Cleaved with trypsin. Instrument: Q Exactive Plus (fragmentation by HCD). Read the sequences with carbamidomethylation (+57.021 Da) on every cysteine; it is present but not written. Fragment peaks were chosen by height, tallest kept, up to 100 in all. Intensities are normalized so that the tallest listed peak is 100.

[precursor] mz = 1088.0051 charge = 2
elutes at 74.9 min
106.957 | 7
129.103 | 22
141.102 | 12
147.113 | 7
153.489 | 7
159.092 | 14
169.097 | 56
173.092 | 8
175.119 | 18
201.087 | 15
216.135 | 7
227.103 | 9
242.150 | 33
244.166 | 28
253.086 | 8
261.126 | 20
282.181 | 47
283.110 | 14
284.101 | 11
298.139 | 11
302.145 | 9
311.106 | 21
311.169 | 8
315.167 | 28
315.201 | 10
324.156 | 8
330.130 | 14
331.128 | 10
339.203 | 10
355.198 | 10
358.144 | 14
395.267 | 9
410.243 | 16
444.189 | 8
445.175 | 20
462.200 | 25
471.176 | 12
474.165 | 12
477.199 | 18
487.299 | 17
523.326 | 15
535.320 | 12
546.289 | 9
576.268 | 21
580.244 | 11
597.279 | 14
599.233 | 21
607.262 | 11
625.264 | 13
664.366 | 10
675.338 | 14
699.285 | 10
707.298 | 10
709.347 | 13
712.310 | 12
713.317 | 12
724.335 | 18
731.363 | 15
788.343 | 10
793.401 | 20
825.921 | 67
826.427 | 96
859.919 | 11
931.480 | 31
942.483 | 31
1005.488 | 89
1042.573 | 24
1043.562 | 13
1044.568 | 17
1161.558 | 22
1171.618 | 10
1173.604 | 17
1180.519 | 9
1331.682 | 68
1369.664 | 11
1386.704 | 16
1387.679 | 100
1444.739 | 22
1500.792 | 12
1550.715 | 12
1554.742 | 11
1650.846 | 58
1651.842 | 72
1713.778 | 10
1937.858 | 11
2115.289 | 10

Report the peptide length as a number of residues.
The peptide has 18 residues.

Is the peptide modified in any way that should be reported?
Yes. Reportable: oxidation on M4.

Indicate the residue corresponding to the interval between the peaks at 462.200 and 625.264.
The separation is 163.064, consistent with tyrosine (Y) at residue mass 163.063.

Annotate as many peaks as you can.
147.113 y1 +K, 535.320 y4 +QLF, 664.366 y5 +E, 793.401 y6 +E, 1005.488 y8 +PD, 1161.558 y10 +GV, 1387.679 y12 +PE, 1550.715 y13 +Y, 1713.778 y14 +Y, 315.167 b3 +NSL, 462.200 b4 +M[Oxidation], 625.264 b5 +Y, 788.343 b6 +Y, 129.103 y1-18, 1369.664 y12-18, 298.139 b3-17, 444.189 b4-18, 445.175 b4-17, 607.262 b5-18, 474.165 int(M[Oxidation]YY), 599.233 int(PDEEQ), 712.310 int(PDEEQL)

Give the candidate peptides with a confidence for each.
NSLM[Oxidation]YYPEGVPDEEQLFK (prob. 99%)
Probable second peptide in the scan: WNTDNTLGTEITVEDQLAR [z=2] - 175.119 y1, 487.299 y4, 731.363 y6, 931.480 y8, 1044.568 y9, 1173.604 y10, 1331.682 y12